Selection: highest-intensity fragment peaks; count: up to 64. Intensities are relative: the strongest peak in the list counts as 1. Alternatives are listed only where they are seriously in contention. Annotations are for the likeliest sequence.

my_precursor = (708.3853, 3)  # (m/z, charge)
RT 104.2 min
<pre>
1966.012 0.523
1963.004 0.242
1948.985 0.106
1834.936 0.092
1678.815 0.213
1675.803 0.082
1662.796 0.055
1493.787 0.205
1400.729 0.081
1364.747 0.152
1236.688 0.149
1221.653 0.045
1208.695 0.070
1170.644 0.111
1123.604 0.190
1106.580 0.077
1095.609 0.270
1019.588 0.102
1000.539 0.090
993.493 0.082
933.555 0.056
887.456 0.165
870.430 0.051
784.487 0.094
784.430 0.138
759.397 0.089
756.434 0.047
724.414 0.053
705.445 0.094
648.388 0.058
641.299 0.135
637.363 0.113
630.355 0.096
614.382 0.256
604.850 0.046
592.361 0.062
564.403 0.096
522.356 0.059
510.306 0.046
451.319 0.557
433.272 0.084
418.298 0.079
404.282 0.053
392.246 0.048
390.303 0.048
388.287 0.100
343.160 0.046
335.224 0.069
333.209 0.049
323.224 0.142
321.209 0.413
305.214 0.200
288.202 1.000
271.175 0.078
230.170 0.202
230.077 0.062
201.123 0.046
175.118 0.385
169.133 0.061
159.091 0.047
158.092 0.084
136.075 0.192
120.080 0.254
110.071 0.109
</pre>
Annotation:
y1 +R: 175.118
y2 +L: 288.202
y5 +IND: 630.355
y6 +E: 759.397
y7 +Q: 887.456
y8 +I: 1000.539
y10 +GL: 1170.644
y12 +TE: 1400.729
b7: 1123.604
b8 +I: 1236.688
b9 +Q: 1364.747
b10 +E: 1493.787
y1-17: 158.092
y2-17: 271.175
y7-17: 870.430
y9-18: 1095.609
b6-17: 993.493
b7-17: 1106.580
a8: 1208.695
internal IND: 343.160
imm F: 120.080
tag ion: 305.214
Match: (tmtpro)-FRDTEGLIQEINDLR (0.99)
Molecular formula: C86[13C]7H152N24[15N]2O30
Precursor error: -0.1 ppm
Backbone bonds with an ion: 8 of 14
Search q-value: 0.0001
Species: Mus musculus
Precursor neutral mass: 2122.134 Da
Stretches of unproven order: F1-D3, T4-E5, G6-L7, I11-D13
Probably co-isolated: (tmtpro)-SISIIDSPGILSGEK(tmtpro) (3+), giving y1 451.319, b3 592.361, b4 705.445, y4 724.414, b6 933.555

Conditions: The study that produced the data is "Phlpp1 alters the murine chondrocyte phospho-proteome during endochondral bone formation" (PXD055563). Organism(s): Mus musculus. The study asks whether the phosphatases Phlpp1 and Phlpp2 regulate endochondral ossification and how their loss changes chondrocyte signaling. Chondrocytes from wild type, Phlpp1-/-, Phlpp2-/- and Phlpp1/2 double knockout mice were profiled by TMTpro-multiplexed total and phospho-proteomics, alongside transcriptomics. Conditions of this sample: material: chondrocytes; extract: total protein (unenriched); fraction: 11. Protease used: trypsin. The mass spectrometer was Orbitrap Fusion Lumos.